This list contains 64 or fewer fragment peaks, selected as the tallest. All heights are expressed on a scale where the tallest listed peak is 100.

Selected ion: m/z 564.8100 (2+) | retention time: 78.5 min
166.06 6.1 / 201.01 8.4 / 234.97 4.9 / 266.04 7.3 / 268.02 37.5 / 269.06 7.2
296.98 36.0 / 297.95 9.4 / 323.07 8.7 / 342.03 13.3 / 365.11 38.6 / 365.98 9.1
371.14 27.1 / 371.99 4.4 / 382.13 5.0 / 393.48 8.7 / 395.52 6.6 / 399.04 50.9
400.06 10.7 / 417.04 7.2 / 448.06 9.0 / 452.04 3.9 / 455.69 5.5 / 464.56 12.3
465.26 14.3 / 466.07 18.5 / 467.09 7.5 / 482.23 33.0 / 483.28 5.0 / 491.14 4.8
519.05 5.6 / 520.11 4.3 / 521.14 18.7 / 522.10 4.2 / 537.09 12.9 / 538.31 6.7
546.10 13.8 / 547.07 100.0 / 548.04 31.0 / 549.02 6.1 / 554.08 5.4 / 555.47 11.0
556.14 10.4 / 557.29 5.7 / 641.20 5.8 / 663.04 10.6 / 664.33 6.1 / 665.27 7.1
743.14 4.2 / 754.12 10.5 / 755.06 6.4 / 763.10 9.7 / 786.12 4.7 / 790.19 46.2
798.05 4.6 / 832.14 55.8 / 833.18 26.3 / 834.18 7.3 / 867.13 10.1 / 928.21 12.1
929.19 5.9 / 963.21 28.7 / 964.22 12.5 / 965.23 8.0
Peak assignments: 296.98 is y2 +MF; 663.04 is y6; 928.21 is y9 +PPA; 201.01 is b2 +TV; 466.07 is b5 +PPA; 832.14 is b9; 963.21 is b10 +M; 448.06 is b5-H2O; 547.07 is b6-H2O; 537.09 is a6; 555.47 is precursor-H2O(2+); 548.04 is b6-H2O iso1; 833.18 is b9 iso1; 929.19 is y9 iso1; 964.22 is b10 iso1
Peptide matches: {"TVPPAVPGIMF": "99%"}
Mods: none | Elemental formula: C54H85N11O13S | Calculated monoisotopic mass: 1127.6049 Da | Precursor mass error: +0.5 ppm | Matched intensity: 40% | Bond coverage: 4 of 10 | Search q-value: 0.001 | Termini: one end was not made by the enzyme

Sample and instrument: Proteins were digested with trypsin. Fragmentation technique: CID. Expect fragment mass errors of up to 0.5 m/z.